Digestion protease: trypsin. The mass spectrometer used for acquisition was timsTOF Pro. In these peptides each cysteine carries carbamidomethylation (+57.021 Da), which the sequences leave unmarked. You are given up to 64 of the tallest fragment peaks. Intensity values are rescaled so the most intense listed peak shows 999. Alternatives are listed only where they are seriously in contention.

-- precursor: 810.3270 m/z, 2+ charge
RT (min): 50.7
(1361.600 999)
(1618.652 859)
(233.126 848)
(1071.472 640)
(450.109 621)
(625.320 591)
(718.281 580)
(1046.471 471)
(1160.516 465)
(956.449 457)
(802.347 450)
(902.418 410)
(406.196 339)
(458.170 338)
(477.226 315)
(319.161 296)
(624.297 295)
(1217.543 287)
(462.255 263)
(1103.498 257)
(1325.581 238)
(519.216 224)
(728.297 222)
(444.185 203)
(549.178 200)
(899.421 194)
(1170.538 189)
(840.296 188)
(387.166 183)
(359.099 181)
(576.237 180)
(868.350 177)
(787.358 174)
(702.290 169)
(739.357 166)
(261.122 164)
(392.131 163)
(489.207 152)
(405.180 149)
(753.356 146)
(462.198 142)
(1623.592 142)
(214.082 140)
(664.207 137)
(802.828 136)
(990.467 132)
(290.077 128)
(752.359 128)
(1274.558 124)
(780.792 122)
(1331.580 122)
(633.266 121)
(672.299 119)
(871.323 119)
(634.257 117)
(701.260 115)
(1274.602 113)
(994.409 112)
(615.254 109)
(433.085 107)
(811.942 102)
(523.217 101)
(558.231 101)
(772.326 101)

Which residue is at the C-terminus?
Lysine (K)

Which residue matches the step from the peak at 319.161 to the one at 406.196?
Gap of 87.035 observed, consistent with residue mass 87.032 for serine (S).

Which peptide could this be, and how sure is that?
1. CECVDGFQFASDGK: confident, 99%

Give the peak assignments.
290.077: b2+
319.161: y3+
406.196: y4+
450.109: b3+
477.226: y5+
549.178: b4+
624.297: y6+
664.207: b5+
752.359: y7+
899.421: y8+
956.449: y9+
1071.472: y10+
1170.538: y11+

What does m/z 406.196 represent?
What appears at m/z 406.196 is y4+, namely the last 4 residues (SDGK), charge 1+.